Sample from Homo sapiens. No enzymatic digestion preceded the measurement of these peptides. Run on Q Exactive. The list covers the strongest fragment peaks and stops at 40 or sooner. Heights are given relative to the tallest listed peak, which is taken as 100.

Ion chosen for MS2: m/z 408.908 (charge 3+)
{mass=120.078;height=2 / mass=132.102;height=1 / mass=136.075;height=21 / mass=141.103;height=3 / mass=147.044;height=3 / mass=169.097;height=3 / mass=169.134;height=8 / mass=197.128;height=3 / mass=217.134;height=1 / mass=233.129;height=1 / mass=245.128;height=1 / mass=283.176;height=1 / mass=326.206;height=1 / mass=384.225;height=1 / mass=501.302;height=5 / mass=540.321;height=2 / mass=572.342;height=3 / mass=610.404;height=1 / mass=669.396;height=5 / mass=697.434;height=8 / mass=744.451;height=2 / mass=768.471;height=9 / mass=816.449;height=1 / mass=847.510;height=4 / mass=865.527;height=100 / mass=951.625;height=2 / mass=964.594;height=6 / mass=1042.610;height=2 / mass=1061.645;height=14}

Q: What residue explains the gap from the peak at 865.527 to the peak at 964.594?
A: Gap: 99.067 | Match: valine (V) | Residue mass: 99.068

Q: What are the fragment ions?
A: 132.10: y1+ +L; 326.21: y3+ +PP; 610.40: y5+ +KR; 697.43: y6+ +S; 768.47: y7+ +A; 865.53: y8+ +P; 964.59: y9+ +V; 1061.65: y10+ +P; 847.51: y8-H2O+; 233.13: a2+; 141.10: int PA-CO; 169.10: int PA; 169.13: int PV-CO; 197.13: int PV; 384.23: int PASK; 540.32: int PASKR; 136.08: immonium Y

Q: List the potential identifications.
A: YPVPASKRPPL (confidence 99%)

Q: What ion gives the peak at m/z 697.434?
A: m/z 697.434 represents y6+, namely the last 6 residues (SKRPPL), charge 1+.

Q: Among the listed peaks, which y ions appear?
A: y1, y3, y5, y6, y7, y8, y9 and y10.

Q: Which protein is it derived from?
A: Musculin (MSC, O60682), residues 21 to 31.